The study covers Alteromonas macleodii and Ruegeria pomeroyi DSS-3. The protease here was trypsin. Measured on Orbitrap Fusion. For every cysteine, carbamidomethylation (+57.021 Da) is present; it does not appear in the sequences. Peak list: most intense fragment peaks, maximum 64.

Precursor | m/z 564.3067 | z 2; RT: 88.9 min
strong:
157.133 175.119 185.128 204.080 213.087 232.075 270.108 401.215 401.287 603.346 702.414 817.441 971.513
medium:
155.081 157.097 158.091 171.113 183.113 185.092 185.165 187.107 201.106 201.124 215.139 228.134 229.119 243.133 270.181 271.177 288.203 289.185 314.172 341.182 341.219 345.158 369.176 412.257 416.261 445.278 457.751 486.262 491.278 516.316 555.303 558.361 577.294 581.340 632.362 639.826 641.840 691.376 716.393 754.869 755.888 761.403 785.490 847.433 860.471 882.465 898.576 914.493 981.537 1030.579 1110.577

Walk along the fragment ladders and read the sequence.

A neutral mass of 1126.599 Da follows from the precursor at m/z 564.3067 with charge 2+.

y ladder (C-terminus first), start = water + proton (19.018):
y1 175.119: +156.101 = R
y2 288.203: +113.084 = L/I
y3 401.287: +113.084 = L/I
y4 516.316: +115.029 = D
y5 603.346: +87.030 = S
y6 702.414: +99.068 = V
y7 817.441: +115.027 = D
y8 914.493: +97.052 = P
y9 971.513: +57.020 = G
How far from the last y ion to MH+? 156.09 = possibly R, or G + V (order not shown)

These steps get as far as [156.09]GPDVSDLLR, leaving the gaps open. Leu and Ile weigh the same, so both are written L.

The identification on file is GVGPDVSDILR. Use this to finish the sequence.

The gap of 156.09 is GV, calculated 156.090.
Calculated mass 1126.598 Da; observed 1126.599 Da.

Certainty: 0.99
Explained peaks:
157.10 b2
158.09 y1-NH3
175.12 y1
270.11 internal-GPD
271.18 y2-NH3
288.20 y2
369.18 internal-VGPD
401.29 y3
457.75 y8²⁺
486.26 y9²⁺
516.32 y4
555.30 parent-H2O²⁺
603.35 y5
702.41 y6
817.44 y7
914.49 y8
971.51 y9